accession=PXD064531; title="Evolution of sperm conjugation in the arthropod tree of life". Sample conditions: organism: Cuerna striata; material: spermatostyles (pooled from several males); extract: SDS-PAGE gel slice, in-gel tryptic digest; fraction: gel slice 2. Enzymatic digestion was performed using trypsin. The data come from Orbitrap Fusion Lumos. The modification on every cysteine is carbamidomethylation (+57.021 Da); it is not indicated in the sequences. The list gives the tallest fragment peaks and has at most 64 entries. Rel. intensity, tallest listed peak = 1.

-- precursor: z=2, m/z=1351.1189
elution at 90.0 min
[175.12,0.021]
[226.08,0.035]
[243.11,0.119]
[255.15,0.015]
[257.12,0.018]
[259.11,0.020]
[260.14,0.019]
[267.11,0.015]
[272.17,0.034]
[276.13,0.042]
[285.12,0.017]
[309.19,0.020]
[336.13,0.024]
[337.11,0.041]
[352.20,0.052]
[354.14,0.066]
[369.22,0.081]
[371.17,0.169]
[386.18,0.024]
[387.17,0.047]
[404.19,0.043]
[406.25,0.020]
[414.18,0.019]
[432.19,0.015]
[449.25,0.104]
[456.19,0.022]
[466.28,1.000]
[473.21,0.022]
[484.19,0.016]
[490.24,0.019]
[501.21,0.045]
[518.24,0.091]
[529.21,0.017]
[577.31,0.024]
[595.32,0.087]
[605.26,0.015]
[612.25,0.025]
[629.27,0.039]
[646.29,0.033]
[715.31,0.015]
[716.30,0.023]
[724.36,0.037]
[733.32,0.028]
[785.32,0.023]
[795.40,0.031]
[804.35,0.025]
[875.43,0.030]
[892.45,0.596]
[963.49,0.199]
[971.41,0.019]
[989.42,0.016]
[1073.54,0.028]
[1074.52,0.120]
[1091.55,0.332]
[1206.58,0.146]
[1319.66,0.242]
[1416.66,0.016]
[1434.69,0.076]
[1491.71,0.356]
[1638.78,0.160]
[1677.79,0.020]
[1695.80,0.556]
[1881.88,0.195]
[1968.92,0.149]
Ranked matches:
  NQQFQSSWGFGDLDQAPAEEPPPR (almost certain, 99%)
Mods: none; Theoretical neutral mass: 2700.2205 Da; Precursor error: +1.0 ppm; Matched intensity: 91%; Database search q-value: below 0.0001; From protein: Uncharacterized protein (g.33585, A0A1B6ERD3); Protein positions: 81-104; Stretches of unproven order: N1-Q2
Explained peaks:
y1 175.12
y2 272.17
y3 369.22
y4 466.28
y5 595.32
y6 724.36
y7 795.40
y8 892.45
y9 963.49
y10 1091.55
y11 1206.58
y12 1319.66
y13 1434.69
y14 1491.71
y15 1638.78
y16 1695.80
y17 1881.88
y18 1968.92
b2 243.11
b3 371.17
b4 518.24
b5 646.29
b6 733.32
y2-NH3 255.15
y3-NH3 352.20
y4-NH3 449.25
y5-H2O 577.31
y8-NH3 875.43
y10-H2O 1073.54
y10-NH3 1074.52
y16-H2O 1677.79
b2-NH3 226.08
b3-NH3 354.14
b4-NH3 501.21
b5-NH3 629.27
b6-H2O 715.31
b6-NH3 716.30
int(QQ) 257.12
int(QF) 276.13
int(QQF) 404.19